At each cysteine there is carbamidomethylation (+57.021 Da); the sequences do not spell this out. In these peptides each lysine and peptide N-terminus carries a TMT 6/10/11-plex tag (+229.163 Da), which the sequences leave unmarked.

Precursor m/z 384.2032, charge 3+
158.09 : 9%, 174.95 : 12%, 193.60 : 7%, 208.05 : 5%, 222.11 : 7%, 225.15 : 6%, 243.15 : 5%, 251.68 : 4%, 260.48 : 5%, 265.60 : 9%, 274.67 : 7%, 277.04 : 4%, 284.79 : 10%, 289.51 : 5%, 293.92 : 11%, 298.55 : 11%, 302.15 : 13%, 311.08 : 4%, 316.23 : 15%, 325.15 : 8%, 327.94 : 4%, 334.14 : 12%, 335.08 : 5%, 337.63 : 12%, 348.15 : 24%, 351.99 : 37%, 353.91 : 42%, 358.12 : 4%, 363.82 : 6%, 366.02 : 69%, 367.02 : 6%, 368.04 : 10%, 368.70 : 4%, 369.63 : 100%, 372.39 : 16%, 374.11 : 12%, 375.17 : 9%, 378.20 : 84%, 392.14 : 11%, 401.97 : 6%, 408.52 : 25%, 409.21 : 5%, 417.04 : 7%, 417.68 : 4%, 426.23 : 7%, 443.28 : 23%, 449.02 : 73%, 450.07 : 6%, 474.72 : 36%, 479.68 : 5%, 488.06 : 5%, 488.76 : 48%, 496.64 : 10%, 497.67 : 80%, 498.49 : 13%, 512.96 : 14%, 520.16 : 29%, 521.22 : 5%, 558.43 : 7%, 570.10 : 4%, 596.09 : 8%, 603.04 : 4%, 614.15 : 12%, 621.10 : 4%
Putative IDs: {"RGSTAGGCR": "almost certain"}
Modifications: only the fixed ones | Chemical formula: C41[13C]4H80N17[15N]O15S | Explained intensity: 36% | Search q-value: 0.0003 | Measured neutral mass: 1149.588 Da
Peak identities:
174.95 y1
225.15 y4²⁺
265.60 b3²⁺
311.08 y6²⁺
316.23 b4²⁺
351.99 b5²⁺
374.11 y3-H2O or y8-H2O²⁺
378.20 precursor-H2O³⁺
392.14 y3
426.23 b2-NH3
443.28 b2
449.02 y4
450.07 y4 13C
488.76 b8²⁺
520.16 y5
521.22 y5 13C

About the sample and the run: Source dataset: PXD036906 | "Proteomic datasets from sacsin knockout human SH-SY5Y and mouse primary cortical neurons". In terms of species, the sample is from Mus musculus. Enzymatic digestion was performed using trypsin. Fragmentation: CID. The fragment scans are low resolution (about ±0.5 m/z).